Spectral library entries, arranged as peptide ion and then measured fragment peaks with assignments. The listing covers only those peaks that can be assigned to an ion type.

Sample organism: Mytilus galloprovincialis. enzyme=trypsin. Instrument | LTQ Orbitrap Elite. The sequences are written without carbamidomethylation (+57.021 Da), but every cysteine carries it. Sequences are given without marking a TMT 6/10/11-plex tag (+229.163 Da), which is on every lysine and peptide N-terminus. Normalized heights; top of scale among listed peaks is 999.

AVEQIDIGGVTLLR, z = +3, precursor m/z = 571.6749
1112.615   64 (b9); 943.557   321 (y9); 885.486   768 (b6); 828.530   256 (y8); 770.461   83 (b5); 715.446   999 (y7)
658.424   298 (y6); 657.377   779 (b4); 629.382   141 (a4); 601.404   55 (y5); 529.318   578 (b3); 485.308   34 (y4-NH3)
400.275   322 (b2); 372.280   55 (a2); 315.167   65 (int GGVT); 301.207   176 (b1); 288.203   32 (y2); 273.213   35 (a1)
271.177   40 (y2-NH3); 258.145   39 (int GVT); 230.170   418 (cleaved tag); 175.119   150 (y1); 102.055   61 (imm. E); 101.070   91 (imm. Q)
P(correct): 99%

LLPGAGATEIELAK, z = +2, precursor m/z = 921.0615
1498.866   107 (y13); 1385.779   657 (y12); 1367.777   45 (y12-H2O); 1288.731   117 (y11); 1281.725   122 (b11); 1231.709   48 (y10)
1160.673   115 (y9); 1152.675   51 (b10); 1103.643   60 (y8); 1039.597   149 (b9); 1032.615   132 (y7); 931.567   89 (y6)
910.555   26 (b8); 809.508   64 (b7); 802.522   145 (y5); 738.470   64 (b6); 689.439   204 (y4); 681.449   51 (b5)
653.454   63 (a5); 610.411   73 (b4); 560.396   165 (y3); 456.338   580 (b2); 455.223   36 (int PGAGAT); 447.312   228 (y2)
428.343   159 (a2); 376.275   244 (y1); 354.177   68 (int PGAGA); 343.254   999 (b1); 315.259   436 (a1); 283.140   54 (int PGAG)
231.098   26 (int TE); 230.170   840 (cleaved tag); 226.118   47 (int PGA); 155.081   27 (int PG)
P(correct): 99%

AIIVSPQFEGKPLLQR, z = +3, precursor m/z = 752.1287
1728.981   192 (y13 M+1); 1727.992   166 (y13); 1628.938   616 (y12); 1541.902   777 (y11); 1524.864   93 (y11-NH3); 1316.796   248 (y9)
1169.719   308 (y8); 1040.679   214 (y7); 938.580   84 (b7); 916.508   77 (int PQFEGK); 713.477   591 (b5); 695.469   179 (b5-H2O)
691.396   71 (int FEGK); 626.443   641 (b4); 626.398   388 (y5); 609.374   78 (y5-NH3); 598.450   131 (a4); 544.327   70 (int EGK)
527.376   999 (b3); 499.382   123 (a3); 414.292   680 (b2); 386.297   196 (a2); 301.208   546 (b1); 286.151   91 (y2-NH3)
273.213   203 (a1); 230.170   920 (cleaved tag); 227.176   72 (int II); 226.118   144 (int PQ); 185.092   103 (int SP); 175.119   271 (y1)
120.081   167 (imm. F); 101.071   69 (imm. Q)
P(correct): 99%

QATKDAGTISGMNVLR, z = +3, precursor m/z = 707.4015
1233.628   344 (y12); 1216.594   49 (y12-NH3); 1118.599   999 (y11); 1047.558   293 (y10); 990.533   121 (y9); 973.513   62 (y9-NH3)
889.492   182 (y8); 776.407   312 (y7); 689.377   187 (y6); 530.315   84 (b3); 501.804   64 (b5(2+)); 501.318   47 (y4)
429.266   130 (b2); 387.271   54 (y3); 358.229   364 (b1); 330.234   191 (a1); 271.177   69 (y2-NH3); 230.170   735 (cleaved tag)
175.119   401 (y1); 158.093   77 (y1-NH3); 104.053   69 (imm. M)
P(correct): 99%

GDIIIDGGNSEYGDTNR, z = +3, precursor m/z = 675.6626
1169.480   116 (y11); 1112.452   119 (y10); 1055.442   77 (y9); 970.537   153 (b8); 941.388   143 (y8); 856.496   330 (b6)
854.361   236 (y7); 741.469   245 (b5); 725.321   651 (y6); 628.387   999 (b4); 600.390   91 (a4); 562.257   251 (y5)
515.302   870 (b3); 487.309   227 (a3); 402.219   623 (b2); 390.209   293 (y3); 272.136   51 (y2-NH3); 229.118   90 (int DI)
175.119   146 (y1); 136.076   80 (imm. Y)
P(correct): 99%